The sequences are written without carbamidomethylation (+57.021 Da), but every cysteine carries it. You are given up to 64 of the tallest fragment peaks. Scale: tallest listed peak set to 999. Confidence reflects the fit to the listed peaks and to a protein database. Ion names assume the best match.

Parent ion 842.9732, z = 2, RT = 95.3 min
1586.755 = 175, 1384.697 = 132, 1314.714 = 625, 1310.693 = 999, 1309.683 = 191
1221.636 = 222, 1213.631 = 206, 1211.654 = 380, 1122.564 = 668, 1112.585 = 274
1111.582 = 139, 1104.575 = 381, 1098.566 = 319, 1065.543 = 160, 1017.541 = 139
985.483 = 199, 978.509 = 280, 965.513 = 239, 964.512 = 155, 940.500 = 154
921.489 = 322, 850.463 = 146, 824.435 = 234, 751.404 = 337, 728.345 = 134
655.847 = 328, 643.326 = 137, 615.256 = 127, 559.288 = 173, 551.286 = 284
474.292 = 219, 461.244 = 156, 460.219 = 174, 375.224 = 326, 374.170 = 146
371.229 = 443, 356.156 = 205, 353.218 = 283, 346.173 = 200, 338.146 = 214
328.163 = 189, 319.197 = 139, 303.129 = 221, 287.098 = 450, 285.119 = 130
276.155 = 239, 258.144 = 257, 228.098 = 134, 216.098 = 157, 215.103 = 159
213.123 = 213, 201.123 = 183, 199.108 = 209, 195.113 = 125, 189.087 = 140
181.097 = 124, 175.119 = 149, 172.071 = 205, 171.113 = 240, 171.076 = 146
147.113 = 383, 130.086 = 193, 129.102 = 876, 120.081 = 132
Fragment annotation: 147.113 y1 +K | 276.155 y2 +E | 375.224 y3 +V | 474.292 y4 +V | 1017.541 y9 | 1104.575 y10 +S | 1314.714 y12 +PI | 371.229 b3 +KLE | 985.483 b9 | 1098.566 b10 +L | 1211.654 b11 +L | 129.102 y1-H2O | 130.086 y1-NH3 | 258.144 y2-H2O | 353.218 b3-H2O
Peptide call: KLEPISSDDLLVVEK
Conf.: 99%
Monoisotopic mass: 1683.9295 Da
Error: +1.4 ppm
Share of listed intensity explained: 33%
Bond coverage: 9 of 14
Looks chimeric with: STGGAPTFNVTVTMTAK, charge 2, m/z 841.92; its peaks: 189.087 b2 | 303.129 b4 | 319.197 y3 | 551.286 y5 | 751.404 y7 | 964.512 y9 | 1111.582 y10 | 1309.683 y12

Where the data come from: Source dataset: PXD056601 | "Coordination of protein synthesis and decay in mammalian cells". Taxon: Mus musculus. enzyme=trypsin. Acquisition: HCD on Orbitrap Exploris 480.